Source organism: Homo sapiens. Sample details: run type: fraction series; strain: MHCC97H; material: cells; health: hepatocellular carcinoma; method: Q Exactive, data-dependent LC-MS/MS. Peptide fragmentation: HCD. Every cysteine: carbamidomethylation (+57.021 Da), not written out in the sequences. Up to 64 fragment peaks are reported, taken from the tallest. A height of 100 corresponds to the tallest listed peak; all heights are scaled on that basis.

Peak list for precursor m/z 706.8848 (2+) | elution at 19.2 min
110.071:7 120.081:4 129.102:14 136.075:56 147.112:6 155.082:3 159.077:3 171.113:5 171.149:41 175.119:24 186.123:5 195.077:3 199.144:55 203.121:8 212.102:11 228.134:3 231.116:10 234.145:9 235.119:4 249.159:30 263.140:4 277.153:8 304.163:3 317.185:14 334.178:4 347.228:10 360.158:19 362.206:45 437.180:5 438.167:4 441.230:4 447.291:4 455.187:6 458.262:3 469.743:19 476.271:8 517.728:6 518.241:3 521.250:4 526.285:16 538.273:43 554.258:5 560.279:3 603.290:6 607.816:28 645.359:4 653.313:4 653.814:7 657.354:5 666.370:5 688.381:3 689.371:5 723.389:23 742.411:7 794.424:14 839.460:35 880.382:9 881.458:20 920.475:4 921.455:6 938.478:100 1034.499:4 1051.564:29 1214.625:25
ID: VVYIGSAGKPHER (99%)
Modified residues: none
Precursor mass error: -1.5 ppm
Intensity explained: 72%
Backbone bonds with an ion: 11 of 12
Protein: Probable ATP-dependent RNA helicase DDX23 (DDX23, Q9BUQ8)
Location: 626-638
Organism: Homo sapiens
Observed mass: 1411.755 Da
Order not fixed by the main ion series: P10-H11
What each peak is: imm H 110.071; imm Y 136.075; int(SA) 159.077; int(IG) 171.113; a2 171.149; y1 175.119; int(GK) 186.123; b2 199.144; int(PH) 235.119; int(YI-CO) 249.159; int(VY) 263.140; int(YI) 277.153; y2 304.163; int(YIG) 334.178; b3 362.206; y8 2+ 441.230; y9 2+ 469.743; y4-NH3 521.250; y10 2+ 526.285; y4 538.273; y11 2+ 607.816; y12 2+ 657.354; y5 666.370; y6 723.389; y7 794.424; y8 881.458; y9-H2O 920.475; y9-NH3 921.455; y9 938.478; y10 1051.564; y11 1214.625